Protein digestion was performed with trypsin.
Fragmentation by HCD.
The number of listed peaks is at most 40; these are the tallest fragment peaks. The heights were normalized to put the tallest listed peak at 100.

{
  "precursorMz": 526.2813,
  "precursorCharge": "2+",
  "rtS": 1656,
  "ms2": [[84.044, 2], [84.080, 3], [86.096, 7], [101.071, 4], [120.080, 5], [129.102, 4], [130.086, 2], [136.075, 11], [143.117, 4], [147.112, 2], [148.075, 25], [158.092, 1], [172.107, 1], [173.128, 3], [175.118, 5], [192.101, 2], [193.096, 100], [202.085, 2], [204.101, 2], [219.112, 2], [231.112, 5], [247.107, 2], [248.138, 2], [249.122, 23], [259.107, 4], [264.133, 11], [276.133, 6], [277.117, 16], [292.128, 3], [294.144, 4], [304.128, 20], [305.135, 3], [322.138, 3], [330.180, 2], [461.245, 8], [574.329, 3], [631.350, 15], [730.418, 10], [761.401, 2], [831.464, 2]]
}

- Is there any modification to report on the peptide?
  Yes, it has carbamidomethylation on the N-terminus.

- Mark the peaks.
  - a(1), 193.10
- b(2)-H2O, 304.13
- y(6), 631.35
- Y immonium, 136.08
- y(7), 730.42
- y(4), 461.25
- L/I immonium, 86.10
- y(1), 175.12
- a(2), 294.14
- Q immonium, 101.07
- b(2), 322.14
- y(5), 574.33
- b(2)-H2O M+1, 305.14
- y(8), 831.46
- Q-NH3 immonium, 84.04
- y(1)-NH3, 158.09

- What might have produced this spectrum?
  [+57.0215]-YTVGLGQTR (very likely)

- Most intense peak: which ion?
  Peak at m/z 193.096, assigned a(1): the first residue (Y), charge 1+, minus CO.

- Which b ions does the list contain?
  b2.

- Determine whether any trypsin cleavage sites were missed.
  It has none.

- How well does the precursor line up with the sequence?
  Theory gives m/z 526.2802; the error is then +2.1 ppm.